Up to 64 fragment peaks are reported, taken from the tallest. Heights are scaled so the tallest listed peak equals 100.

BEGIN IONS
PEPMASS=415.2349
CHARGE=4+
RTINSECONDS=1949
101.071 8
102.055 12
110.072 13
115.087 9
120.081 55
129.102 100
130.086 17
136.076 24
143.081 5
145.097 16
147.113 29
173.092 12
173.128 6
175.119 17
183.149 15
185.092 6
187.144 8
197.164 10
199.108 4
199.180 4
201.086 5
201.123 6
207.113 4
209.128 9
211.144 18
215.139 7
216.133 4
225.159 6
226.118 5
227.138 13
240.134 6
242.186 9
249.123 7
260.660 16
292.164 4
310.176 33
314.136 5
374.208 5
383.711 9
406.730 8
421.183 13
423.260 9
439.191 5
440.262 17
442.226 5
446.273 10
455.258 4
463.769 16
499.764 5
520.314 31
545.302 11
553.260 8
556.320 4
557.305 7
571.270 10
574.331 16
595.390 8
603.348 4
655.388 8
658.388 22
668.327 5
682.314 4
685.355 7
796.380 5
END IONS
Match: KLPSEKEPQTPLYK
P(correct): 0.99
Elemental formula: C76H124N18O23 | Calculated monoisotopic mass: 1656.9087 Da | Precursor mass error: +1.1 ppm | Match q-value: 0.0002 | Protein: Large ribosomal subunit protein eL20 (RpL18A, P41093) | Protein positions: 16-29 | Species: Drosophila melanogaster | Residues the ladder does not order: K1-L2, P3-E7, Q9-T10
Fragment assignments: {"147.11": "y1", "310.18": "y2", "423.26": "y3", "520.31": "y4", "260.66": "y4^2", "242.19": "b2", "406.73": "b7^2", "455.26": "b8^2", "129.10": "y1-H2O", "130.09": "y1-NH3", "292.16": "y2-H2O", "603.35": "y5-H2O", "225.16": "b2-NH3", "314.14": "PSE internal", "374.21": "PLY internal", "442.23": "PSEK internal", "571.27": "PSEKE internal", "668.33": "PSEKEP internal", "101.07": "Imm-Q", "102.06": "Imm-E", "136.08": "Imm-Y"}

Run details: The sample originates from Drosophila melanogaster. The digestion used trypsin. Instrument and fragmentation method: Q Exactive, HCD.